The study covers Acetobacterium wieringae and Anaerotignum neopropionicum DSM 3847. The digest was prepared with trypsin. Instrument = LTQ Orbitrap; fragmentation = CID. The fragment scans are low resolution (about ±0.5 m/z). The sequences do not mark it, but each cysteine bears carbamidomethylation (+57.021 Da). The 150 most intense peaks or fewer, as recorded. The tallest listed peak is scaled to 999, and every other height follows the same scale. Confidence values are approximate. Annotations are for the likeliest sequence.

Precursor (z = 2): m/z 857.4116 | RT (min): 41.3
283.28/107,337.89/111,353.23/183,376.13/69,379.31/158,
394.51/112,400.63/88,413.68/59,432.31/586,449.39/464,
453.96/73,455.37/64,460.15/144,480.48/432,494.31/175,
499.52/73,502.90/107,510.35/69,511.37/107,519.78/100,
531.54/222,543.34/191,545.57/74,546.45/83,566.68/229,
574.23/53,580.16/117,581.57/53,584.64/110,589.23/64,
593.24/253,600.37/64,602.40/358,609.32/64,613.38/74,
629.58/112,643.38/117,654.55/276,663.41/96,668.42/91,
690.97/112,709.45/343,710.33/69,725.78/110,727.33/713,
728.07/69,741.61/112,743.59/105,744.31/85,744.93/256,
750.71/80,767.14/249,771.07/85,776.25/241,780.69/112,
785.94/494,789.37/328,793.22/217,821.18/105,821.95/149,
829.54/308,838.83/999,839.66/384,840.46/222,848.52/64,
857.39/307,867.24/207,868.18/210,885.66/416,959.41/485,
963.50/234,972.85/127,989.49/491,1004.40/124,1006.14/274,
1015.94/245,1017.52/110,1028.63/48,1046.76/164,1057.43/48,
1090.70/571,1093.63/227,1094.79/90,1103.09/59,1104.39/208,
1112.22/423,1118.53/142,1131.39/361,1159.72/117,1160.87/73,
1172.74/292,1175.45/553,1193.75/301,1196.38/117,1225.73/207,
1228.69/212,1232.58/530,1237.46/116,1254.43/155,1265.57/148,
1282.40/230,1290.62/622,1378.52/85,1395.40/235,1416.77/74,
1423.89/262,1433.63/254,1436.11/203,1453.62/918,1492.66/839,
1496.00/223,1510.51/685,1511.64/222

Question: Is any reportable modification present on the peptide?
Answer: No reportable modification.

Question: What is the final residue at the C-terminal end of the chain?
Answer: K = lysine.

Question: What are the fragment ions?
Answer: 432.31 y4 | 511.37 a4 | 545.57 y5 | 602.40 y6 | 727.33 y13(2+) | 829.54 y8 | 848.52 prec-H2O(2+) | 867.24 b7-H2O | 989.49 y9 | 1104.39 y10 | 1175.45 y11 | 1265.57 b11-NH3 | 1282.40 b11 | 1290.62 y12 | 1453.62 y13 | 1492.66 b13-H2O | 1510.51 b13 | 1511.64 b13 M+1

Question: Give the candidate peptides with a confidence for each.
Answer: LFYDADCNLGLLDGK
Match probability: 99%